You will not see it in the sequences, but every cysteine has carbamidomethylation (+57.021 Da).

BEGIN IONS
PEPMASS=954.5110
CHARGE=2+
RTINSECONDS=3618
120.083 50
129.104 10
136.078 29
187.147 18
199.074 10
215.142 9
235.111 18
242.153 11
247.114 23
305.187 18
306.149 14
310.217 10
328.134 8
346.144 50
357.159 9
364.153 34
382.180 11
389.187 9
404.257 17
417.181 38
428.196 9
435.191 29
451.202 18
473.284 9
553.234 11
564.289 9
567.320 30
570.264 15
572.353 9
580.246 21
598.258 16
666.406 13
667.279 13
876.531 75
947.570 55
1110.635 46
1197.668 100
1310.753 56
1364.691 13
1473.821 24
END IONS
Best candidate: ESFAYLSYAPIVYVSAK [almost certain]
Calculated mass: 1906.9717 Da
Precursor mass error: +18.7 ppm
Cleavages seen: 10 of 16
Observed mass: 1907.007 Da
Order taken from the database: E1-F3, P10-V12, S15-K17
Interpreted peaks: 120.083: imm. F, 129.104: y1-18, 136.078: imm. Y, 199.074: b2-18, 235.111: int(SF), 305.187: y3, 306.149: int(SFA), 310.217: int(PIV), 346.144: b3-18, 364.153: b3, 382.180: int(FAY), 404.257: y4, 417.181: b4-18, 435.191: b4, 473.284: int(PIVY), 567.320: y5, 570.264: a5, 572.353: int(PIVYV), 580.246: b5-18, 598.258: b5, 876.531: y8, 947.570: y9, 1110.635: y10, 1197.668: y11, 1310.753: y12, 1473.821: y13

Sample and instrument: Experimental condition: material: bacterial cells; medium: meat simulation medium; time: exponential growth phase. Peptides were produced with trypsin as the protease. The spectra come from Q Exactive HF-X, and fragmentation was by HCD.